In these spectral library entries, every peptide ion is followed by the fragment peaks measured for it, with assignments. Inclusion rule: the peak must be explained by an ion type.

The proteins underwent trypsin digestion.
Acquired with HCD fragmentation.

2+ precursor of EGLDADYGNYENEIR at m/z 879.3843
136.08  22% [immonium Y]
143.12  6% [int GL-CO]
159.08  10% [a2]
169.06  12% [b2-H2O]
171.11  7% [int GL]
175.12  29% [y1]
187.07  40% [b2]
201.12  4% [int LD-CO]
229.12  11% [int LD]
244.09  7% [int EN]
282.14  22% [b3-H2O]
286.14  9% [int GLD]
288.20  25% [y2]
300.15  9% [b3]
302.10  21% [int DAD]
335.14  4% [int YGN]
355.13  7% [int ENE-H2O]
357.18  5% [int NEI]
373.14  7% [int ENE]
397.17  48% [b4-H2O]
415.18  15% [b4]
417.25  12% [y3]
468.21  9% [b5-H2O]
514.26  5% [y4-NH3]
531.29  16% [y4]
583.24  10% [b6-H2O]
601.25  4% [b6]
660.33  22% [y5]
823.40  28% [y6]
937.44  21% [y7]
977.43  9% [y8-NH3]
994.46  100% [y8]
1140.50  8% [y9-NH3]
1157.52  70% [y9]
1255.53  8% [y10-NH3]
1272.55  55% [y10]
1343.59  33% [y11]
1458.62  27% [y12]
Est. probability: 0.99

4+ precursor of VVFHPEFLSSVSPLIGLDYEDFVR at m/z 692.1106
199.14  9% [b2]
201.12  6% [int LS]
211.14  25% [int PL]
229.12  8% [int LD]
274.19  9% [y2]
285.14  8% [int FH]
286.14  10% [int GLD]
298.18  17% [int SPL]
324.23  8% [int PLI]
374.17  7% [int PEF]
381.25  8% [int PLIG]
421.26  39% [y3]
455.28  15% [a4]
483.27  24% [b4]
485.27  8% [b8 2+]
536.28  42% [y4]
656.34  11% [b12-H2O 2+]
656.84  11% [b12-H2O 2+ 13C]
665.33  69% [y5]
709.37  14% [b6]
761.41  6% [b14-H2O 2+]
828.39  73% [y6]
856.43  42% [b7]
943.42  82% [y7]
969.51  31% [b8]
1038.53  13% [b9-H2O]
1039.54  13% [b9-H2O 13C]
1056.51  26% [y8]
1113.52  100% [y9]
1125.57  22% [b10-H2O]
1143.59  14% [b10]
1224.66  10% [b11-H2O]
1226.61  28% [y10]
1311.68  22% [b12-H2O]
1329.69  19% [b12]
1339.69  7% [y11]
Est. probability: 0.99

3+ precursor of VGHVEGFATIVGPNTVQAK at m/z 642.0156
147.11  21% [y1]
218.15  9% [y2]
294.16  31% [b3]
313.15  10% [int PNT]
328.20  14% [y3-H2O]
329.18  16% [y3-NH3]
346.21  23% [y3]
370.70  9% [y7-NH3 2+]
379.21  27% [y7 2+]
393.22  23% [b4]
407.73  12% [y8 2+]
440.72  15% [b9-H2O 2+]
445.28  17% [y4]
449.73  9% [b9 2+]
522.27  20% [b5]
546.33  17% [y5]
579.29  15% [b6]
660.37  17% [y6]
726.36  34% [b7]
757.42  57% [y7]
797.40  32% [b8]
814.44  100% [y8]
880.43  79% [b9-H2O]
898.44  53% [b9]
913.51  48% [y9]
993.52  22% [b10-H2O]
1011.53  11% [b10]
Est. probability: 0.99